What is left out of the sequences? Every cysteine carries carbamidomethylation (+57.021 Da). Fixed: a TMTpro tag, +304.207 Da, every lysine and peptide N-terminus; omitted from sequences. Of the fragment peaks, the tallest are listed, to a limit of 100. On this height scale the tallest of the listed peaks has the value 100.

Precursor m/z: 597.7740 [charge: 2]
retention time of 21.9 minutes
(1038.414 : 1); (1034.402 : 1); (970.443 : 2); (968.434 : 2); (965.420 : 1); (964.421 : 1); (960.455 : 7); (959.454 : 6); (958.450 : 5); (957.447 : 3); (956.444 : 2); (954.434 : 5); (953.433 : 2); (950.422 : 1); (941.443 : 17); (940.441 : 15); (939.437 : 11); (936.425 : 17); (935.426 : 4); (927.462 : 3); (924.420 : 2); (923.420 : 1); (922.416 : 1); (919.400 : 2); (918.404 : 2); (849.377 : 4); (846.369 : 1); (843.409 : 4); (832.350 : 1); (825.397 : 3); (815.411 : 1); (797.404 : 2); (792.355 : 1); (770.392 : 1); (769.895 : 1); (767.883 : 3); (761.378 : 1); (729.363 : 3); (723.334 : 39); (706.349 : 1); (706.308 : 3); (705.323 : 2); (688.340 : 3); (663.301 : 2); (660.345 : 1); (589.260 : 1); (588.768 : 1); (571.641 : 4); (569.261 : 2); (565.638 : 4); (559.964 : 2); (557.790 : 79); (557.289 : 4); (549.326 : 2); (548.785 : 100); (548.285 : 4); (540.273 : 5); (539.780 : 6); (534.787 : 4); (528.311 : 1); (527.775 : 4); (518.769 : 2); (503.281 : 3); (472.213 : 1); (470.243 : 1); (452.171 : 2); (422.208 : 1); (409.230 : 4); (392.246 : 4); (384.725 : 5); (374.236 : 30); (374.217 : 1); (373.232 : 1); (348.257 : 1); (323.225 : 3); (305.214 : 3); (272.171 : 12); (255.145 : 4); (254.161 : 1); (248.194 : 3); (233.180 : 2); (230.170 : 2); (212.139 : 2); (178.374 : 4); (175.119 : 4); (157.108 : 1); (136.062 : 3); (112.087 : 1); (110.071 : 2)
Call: S(+79.97)PGCHPR (firm, 99%)
Molecular formula: C40[13C]7H77N14[15N]2O16PS
Bond coverage: 5 of 6
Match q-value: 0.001
Measured neutral mass: 1193.533 Da
Fragment annotation:
  548.785 prec-H3PO4^2+
  723.334 y(6)
  272.171 y(2)
  409.230 y(3)
  175.119 y(1)
  255.145 y(2)-NH3
  706.308 y(6)-NH3
  688.340 b(4)-H3PO4
  825.397 b(5)-H3PO4
  305.214 tag ion
  569.261 b(2)
  110.071 immonium H
  452.171 internal PGCH
  588.768 prec-H2O^2+
  254.161 y(2)-H2O
  589.260 prec-NH3^2+
  112.087 immonium R-NH3
  528.311 b(3)-H3PO4
  472.213 b(1)
  157.108 y(1)-H2O

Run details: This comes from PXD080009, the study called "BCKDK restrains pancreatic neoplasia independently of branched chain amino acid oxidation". The sample was sourced from Mus musculus. Mouse pancreas tissue from a KRAS G12D PanIN model was analysed to study the role of BCKDK and BCKDH complex loss in pancreatic neoplasia. Phosphopeptides were enriched and quantified with TMT 16-plex labelling. Proteins were cut into peptides with trypsin. Fragmentation: HCD; instrument: Orbitrap Fusion Lumos.